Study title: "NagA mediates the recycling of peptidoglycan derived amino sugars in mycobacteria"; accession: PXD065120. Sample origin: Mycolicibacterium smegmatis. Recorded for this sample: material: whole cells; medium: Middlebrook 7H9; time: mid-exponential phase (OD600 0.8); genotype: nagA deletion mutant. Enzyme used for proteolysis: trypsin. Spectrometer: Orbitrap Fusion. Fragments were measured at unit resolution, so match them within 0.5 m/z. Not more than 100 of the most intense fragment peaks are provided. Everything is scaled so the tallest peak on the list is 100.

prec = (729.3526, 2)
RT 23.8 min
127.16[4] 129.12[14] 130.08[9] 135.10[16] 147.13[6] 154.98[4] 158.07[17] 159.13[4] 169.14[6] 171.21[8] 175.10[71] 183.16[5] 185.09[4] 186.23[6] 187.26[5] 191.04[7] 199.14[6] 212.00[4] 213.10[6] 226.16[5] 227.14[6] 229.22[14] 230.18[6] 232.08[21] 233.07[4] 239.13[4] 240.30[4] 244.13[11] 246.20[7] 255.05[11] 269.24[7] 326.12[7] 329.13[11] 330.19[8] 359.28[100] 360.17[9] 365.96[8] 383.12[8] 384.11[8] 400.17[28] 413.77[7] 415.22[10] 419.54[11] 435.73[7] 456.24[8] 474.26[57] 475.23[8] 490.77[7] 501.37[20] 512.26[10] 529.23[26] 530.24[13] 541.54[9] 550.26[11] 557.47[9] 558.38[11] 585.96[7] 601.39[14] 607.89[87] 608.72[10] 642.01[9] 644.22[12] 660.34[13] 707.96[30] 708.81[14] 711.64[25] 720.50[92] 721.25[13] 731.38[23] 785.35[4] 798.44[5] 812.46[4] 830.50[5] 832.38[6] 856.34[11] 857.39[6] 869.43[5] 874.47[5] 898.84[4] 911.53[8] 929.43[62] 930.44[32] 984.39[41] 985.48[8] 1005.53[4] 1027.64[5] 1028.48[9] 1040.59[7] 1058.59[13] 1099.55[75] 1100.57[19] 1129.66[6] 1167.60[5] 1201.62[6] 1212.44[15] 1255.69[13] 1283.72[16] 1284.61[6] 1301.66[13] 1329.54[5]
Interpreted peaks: [(359.28, "y3"), (720.50, "prec-H2O^2"), (607.89, "y11^2"), (1099.55, "b11"), (175.10, "y1"), (929.43, "y9"), (474.26, "y4"), (984.39, "b10"), (930.44, "y9+i"), (400.17, "b4"), (529.23, "b5"), (1100.57, "b11+i"), (158.07, "y1-NH3"), (1283.72, "b13"), (1212.44, "b12"), (129.12, "b2"), (1058.59, "y10"), (660.34, "y6"), (244.13, "b3"), (550.26, "b11^2"), (512.26, "b5-NH3"), (360.17, "y3+i"), (456.24, "y4-H2O or y9-H2O^2"), (475.23, "y4+i"), (985.48, "b10+i"), (383.12, "b4-NH3"), (1040.59, "y10-H2O"), (246.20, "y2"), (1284.61, "b13+i"), (832.38, "y8"), (226.16, "b3-H2O"), (869.43, "b9"), (1329.54, "y12"), (798.44, "b8")]
Putative peptide: GADREPATADDLAR (99%)
Modified residues: none | Chemical formula: C58H96N20O24 | Calculated monoisotopic mass: 1456.6906 Da | Precursor mass error: +0.0 ppm | Matched intensity: 60% | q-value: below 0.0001 | Protein match: Amidohydrolase family protein (MSMEG_0883, A0QQU8) | Location: 167-180 | Observed mass: 1456.691 Da | Stretches of unproven order: G1-A2, A7-T8